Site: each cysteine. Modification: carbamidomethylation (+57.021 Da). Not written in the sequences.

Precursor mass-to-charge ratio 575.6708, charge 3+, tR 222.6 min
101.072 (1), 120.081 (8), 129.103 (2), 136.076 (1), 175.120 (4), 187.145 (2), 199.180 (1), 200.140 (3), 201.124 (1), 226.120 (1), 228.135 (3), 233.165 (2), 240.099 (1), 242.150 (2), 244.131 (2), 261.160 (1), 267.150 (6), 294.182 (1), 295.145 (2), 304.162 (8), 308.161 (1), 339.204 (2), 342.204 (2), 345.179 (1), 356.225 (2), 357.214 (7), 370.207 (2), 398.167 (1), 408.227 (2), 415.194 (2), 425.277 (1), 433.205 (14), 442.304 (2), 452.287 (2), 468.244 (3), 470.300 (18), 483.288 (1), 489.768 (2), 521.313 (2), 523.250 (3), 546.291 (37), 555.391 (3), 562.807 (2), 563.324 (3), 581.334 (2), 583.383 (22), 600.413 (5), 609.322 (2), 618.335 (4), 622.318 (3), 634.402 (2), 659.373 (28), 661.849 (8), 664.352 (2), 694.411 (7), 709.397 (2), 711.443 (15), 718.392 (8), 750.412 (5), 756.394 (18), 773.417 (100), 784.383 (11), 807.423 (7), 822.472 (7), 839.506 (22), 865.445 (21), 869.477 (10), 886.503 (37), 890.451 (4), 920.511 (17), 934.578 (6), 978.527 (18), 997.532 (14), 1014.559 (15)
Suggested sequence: KDLLLQQLNLLEER
Probability correct: 0.99
Close rivals: none close
Mods: none
Calculated mass: 1723.9832 Da
Mass error: +4.2 ppm
Explained intensity: 71%
Bond coverage: 12 of 13
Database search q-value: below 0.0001
Protein: methionine--tRNA ligase (BN1205_083160, B9QDZ9)
Taxon: Toxoplasma gondii
Observed mass: 1723.991 Da
Peaks accounted for: 101.072 immonium Q, 175.120 y1, 200.140 int(LN-CO), 226.120 b2-H2O, 228.135 int(LN), 242.150 int(LQ), 244.131 b2, 304.162 y2, 339.204 b3-H2O, 342.204 int(DLL), 356.225 b6 2+, 357.214 b3, 415.194 y3-H2O, 433.205 y3, 442.304 a4, 452.287 b4-H2O, 470.300 b4, 546.291 y4, 555.391 a5, 562.807 y9-H2O 2+, 583.383 b5, 659.373 y5, 694.411 b6-NH3, 711.443 b6, 756.394 y6-NH3, 773.417 y6, 822.472 b7-NH3, 839.506 b7, 869.477 y7-NH3, 886.503 y7, 934.578 b8-H2O, 997.532 y8-NH3, 1014.559 y8

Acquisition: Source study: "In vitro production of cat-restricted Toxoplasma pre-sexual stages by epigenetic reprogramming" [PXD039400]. Species listed for the study: Homo sapiens and Toxoplasma gondii RH. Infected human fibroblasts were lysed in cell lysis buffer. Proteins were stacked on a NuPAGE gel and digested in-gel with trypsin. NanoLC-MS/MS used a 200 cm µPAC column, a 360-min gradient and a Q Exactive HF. Conditions of this sample: strain: RH AP2XII-1 mAID / AP2XI-2 mAID; material: infected human foreskin fibroblast cells; genotype: AP2XII-1 and AP2XI-2 conditional double knockdown (auxin-inducible degron); treatment: indole-3-acetic acid (AP2 depletion); time: 48 h; medium: DMEM with 10% fetal bovine serum. Digested with trypsin. Instrument used: Q Exactive HF.